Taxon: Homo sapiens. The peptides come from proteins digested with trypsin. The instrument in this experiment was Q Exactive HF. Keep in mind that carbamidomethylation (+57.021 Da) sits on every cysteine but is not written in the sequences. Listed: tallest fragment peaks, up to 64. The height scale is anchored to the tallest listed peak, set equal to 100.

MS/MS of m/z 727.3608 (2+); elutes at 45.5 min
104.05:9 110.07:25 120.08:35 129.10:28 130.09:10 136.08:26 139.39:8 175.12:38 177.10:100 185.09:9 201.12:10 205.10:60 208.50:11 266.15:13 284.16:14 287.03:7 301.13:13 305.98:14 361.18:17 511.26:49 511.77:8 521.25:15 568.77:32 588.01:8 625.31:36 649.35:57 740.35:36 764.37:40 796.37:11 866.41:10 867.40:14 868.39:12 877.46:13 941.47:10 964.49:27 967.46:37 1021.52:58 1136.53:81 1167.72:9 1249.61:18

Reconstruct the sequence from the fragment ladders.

Taking the precursor at m/z 727.3608 with its charge of 2+, we get a neutral mass of 1452.707 Da.

y series read C-terminus first; origin at water plus a proton (19.018):
y1 175.12: +156.10 = R
y? 521.25: +346.13 = an unresolved gap
y? 649.35: +128.10 = K
y? 764.37: +115.02 = D
y? 877.46: +113.09 = L/I
y? 964.49: +87.03 = S
y? 1021.52: +57.03 = G
y? 1136.53: +115.01 = D
y? 1249.61: +113.08 = L/I
Intact peptide (MH+) less the final y ion: 204.10 = possibly F + G

Together the steps give [204.10]LDGSLDK[346.13]R, with each open stretch written as its mass. L stands for leucine or isoleucine, which have the same mass.

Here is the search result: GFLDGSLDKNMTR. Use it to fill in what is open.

204.10 = GF (calculated 204.090)
346.13 = NMT (calculated 346.131)
The whole peptide comes to 1452.703 Da, against 1452.707 measured.

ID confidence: near certain
Peak assignments: y1 (175.12); y4 (521.25); y5 (649.35); y6 (764.37); y7 (877.46); y8 (964.49); y9 (1021.52); y9(2+) (511.26); y10 (1136.53); y10(2+) (568.77); y11 (1249.61); y11(2+) (625.31); b2 (205.10); a2 (177.10); int(SL) (201.12); M immonium (104.05); F immonium (120.08)